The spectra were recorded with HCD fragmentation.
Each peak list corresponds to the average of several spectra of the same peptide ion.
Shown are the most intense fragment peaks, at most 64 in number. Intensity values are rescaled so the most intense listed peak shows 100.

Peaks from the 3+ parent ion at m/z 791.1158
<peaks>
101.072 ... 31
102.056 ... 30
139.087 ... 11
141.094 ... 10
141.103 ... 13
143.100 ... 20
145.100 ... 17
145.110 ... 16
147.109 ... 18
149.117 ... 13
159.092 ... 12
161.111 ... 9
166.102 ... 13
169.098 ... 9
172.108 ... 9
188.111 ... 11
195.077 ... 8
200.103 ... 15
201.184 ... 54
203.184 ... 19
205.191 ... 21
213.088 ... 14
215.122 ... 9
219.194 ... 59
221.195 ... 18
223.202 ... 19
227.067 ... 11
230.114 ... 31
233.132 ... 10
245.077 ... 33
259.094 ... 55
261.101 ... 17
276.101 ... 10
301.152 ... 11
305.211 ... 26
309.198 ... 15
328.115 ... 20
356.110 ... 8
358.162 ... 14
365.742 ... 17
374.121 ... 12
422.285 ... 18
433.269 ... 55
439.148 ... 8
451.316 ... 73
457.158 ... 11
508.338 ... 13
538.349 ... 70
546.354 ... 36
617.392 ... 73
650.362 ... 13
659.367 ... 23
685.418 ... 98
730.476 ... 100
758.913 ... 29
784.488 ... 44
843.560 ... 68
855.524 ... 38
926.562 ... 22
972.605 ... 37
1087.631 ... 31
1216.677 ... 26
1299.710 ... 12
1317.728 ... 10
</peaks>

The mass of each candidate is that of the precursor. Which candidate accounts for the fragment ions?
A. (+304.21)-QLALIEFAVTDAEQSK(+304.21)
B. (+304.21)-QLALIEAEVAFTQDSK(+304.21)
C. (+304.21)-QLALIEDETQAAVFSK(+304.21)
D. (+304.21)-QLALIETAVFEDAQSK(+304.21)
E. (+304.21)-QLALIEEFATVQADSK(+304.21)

Option C: (+304.21)-QLALIEDETQAAVFSK(+304.21). How many b and y ions does each candidate match? 8 for A, 8 for B, 15 for C, 8 for D and 8 for E.

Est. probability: 0.99
Fragment ions: {"101.072": "imm. Q", "102.056": "imm. E", "172.108": "QA-CO internal", "200.103": "QA internal", "227.067": "ED-H2O internal", "230.114": "TQ internal", "245.077": "ED internal", "301.152": "TQA internal", "305.211": "whole tag", "356.110": "EDE-H2O internal", "358.162": "IED internal", "374.121": "EDE internal", "433.269": "b1+", "451.316": "y1+", "538.349": "y2+", "546.354": "b2+", "617.392": "b3+", "685.418": "y3+", "730.476": "b4+", "784.488": "y4+", "843.560": "b5+", "855.524": "y5+", "926.562": "y6+", "972.605": "b6+", "1087.631": "b7+", "1216.677": "b8+", "1299.710": "b9-H2O+", "1317.728": "b9+"}